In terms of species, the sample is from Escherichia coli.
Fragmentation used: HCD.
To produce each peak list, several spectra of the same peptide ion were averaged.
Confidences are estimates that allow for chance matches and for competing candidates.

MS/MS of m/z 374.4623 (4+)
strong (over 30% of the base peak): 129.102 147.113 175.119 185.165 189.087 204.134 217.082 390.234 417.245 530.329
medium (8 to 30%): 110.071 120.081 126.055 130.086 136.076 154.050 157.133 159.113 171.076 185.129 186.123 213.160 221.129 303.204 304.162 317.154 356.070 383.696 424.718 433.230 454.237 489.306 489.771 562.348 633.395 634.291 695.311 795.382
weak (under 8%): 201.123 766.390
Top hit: LVDEKHGQVVSVGK 99%
Matched intensity: 47%; Protein: Phosphopentomutase (deoB, P0A6K6); Protein positions: 246-259
Identified fragments: {"204.134": "y2", "129.102": "y1-18", "185.165": "a2", "390.234": "y4", "147.113": "y1", "130.086": "y1-17", "186.123": "y2-18", "110.071": "imm(H)", "213.160": "b2", "303.204": "y3", "454.237": "b8^2", "489.306": "y5"}